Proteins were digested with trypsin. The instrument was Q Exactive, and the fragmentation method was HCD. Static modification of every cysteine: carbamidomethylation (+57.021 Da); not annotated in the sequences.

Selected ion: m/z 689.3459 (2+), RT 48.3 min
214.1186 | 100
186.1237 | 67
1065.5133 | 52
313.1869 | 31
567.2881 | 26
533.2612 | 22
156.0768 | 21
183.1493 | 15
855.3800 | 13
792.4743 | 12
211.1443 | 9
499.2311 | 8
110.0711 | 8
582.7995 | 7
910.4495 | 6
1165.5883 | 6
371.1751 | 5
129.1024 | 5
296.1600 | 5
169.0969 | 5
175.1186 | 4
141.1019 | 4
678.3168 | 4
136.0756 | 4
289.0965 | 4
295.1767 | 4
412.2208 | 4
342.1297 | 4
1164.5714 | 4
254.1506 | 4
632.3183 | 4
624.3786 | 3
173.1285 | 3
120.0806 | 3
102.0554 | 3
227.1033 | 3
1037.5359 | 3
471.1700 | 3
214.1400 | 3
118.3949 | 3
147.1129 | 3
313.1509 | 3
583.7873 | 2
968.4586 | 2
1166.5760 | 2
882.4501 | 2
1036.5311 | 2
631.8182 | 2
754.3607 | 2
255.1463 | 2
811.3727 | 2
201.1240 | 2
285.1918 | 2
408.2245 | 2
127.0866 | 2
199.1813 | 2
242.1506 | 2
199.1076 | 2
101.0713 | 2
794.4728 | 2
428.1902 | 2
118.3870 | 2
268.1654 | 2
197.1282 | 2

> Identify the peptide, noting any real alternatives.
NVVPICQPSAGVH
Confidence: 99%
Other contenders: nothing close

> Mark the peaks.
101.0713 Imm-Q, 110.0711 Imm-H, 156.0768 y1+, 183.1493 int. PI-CO, 186.1237 a2+, 197.1282 int. VP, 211.1443 int. PI, 214.1186 b2+, 255.1463 y2+, 285.1918 a3+, 289.0965 int. CQ, 295.1767 b3-H2O+, 296.1600 b3-NH3+, 313.1509 int. QPS, 313.1869 b3+, 371.1751 int. PIC, 412.2208 int. PSAGV, 428.1902 y8++, 499.2311 int. PICQ, 533.2612 y10++, 567.2881 y6+, 582.7995 y11++, 632.3183 y12++, 678.3168 y7-NH3+, 855.3800 y8+, 968.4586 y9+, 1065.5133 y10+, 1164.5714 y11+

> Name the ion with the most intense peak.
m/z 214.1186: b2+, the first 2 residues (NV), charge 1+.

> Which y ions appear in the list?
y1, y2, y6, y8, y9, y10, y11 and y12.